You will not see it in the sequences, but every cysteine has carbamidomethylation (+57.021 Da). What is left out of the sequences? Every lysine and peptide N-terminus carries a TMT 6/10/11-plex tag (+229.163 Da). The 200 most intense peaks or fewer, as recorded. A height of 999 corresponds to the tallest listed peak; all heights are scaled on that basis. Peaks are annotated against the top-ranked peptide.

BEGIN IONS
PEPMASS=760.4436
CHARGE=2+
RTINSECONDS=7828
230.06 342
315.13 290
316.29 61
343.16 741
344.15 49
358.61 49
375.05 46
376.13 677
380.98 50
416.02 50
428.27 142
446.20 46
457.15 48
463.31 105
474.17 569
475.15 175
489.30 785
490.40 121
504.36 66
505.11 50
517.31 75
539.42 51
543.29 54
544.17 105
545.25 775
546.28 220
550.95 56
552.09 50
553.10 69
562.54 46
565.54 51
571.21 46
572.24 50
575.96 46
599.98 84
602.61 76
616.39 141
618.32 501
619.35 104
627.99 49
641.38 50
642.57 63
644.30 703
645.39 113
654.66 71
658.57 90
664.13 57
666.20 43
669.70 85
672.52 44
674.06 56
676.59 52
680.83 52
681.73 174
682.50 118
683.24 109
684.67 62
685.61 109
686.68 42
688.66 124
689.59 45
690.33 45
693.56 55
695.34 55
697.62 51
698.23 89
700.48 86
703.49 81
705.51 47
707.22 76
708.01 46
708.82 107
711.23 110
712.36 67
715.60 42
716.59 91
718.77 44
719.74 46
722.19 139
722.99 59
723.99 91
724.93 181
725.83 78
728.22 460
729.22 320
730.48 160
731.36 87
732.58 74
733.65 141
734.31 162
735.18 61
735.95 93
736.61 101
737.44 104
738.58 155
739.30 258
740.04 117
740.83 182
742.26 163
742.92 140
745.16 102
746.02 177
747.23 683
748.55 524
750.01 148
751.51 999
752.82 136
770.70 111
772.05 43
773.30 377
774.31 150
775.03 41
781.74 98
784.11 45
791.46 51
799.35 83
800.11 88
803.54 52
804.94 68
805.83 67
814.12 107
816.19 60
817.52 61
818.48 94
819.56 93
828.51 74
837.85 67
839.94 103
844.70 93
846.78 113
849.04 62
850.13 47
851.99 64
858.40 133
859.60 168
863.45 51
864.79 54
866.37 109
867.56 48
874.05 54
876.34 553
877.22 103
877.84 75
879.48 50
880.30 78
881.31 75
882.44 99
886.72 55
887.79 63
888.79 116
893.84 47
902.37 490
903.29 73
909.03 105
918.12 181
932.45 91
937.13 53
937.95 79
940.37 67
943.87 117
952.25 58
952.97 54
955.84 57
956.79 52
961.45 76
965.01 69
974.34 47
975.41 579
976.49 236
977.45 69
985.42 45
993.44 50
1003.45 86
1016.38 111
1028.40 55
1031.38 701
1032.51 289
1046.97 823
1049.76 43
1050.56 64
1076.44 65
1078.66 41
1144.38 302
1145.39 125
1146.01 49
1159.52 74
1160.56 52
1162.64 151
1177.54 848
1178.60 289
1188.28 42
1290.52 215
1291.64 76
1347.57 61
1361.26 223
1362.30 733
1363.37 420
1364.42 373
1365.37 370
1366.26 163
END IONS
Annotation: a1 315.13; b1 343.16; y1 376.13; a2 446.20; b2 474.17; b2 isotope 475.15; y2 489.30; y2 isotope 490.40; a3 517.31; b3 545.25; b3 isotope 546.28; y3 618.32; y3 isotope 619.35; b4 644.30; b4 isotope 645.39; y4 747.23; prec-H2O++ 751.51; b5 773.30; b5 isotope 774.31; y5-H2O 858.40; y5 876.34; y5 isotope 877.22; b6 902.37; b6 isotope 903.29; y6 975.41; y6 isotope 976.49; b7 1031.38; b7 isotope 1032.51; b8 1144.38; b8 isotope 1145.39; y8-H2O 1159.52; y8 1177.54; y8 isotope 1178.60
Best candidate: LMAVEEELK (0.99)
Molecular formula: C62[13C]8H120N12[15N]2O20S
Calculated monoisotopic mass: 1518.8733 Da
Precursor error: -0.4 ppm
Intensity explained: 42%
Bonds covered: 8 of 8
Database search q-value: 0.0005
Stretches of unproven order: none

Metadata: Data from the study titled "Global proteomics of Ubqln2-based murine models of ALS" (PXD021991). Species in the dataset: Homo sapiens and Mus musculus. Sample conditions: material: hippocampus; tmt channels: Ubqln2 knockout and wild type littermates mixed; method: TMT10-plex SPS-MS3, Orbitrap Fusion; fraction: 4. enzyme=trypsin. Note that fragmentation was by CID. Low-resolution MS/MS; allow 0.5 m/z on fragment masses.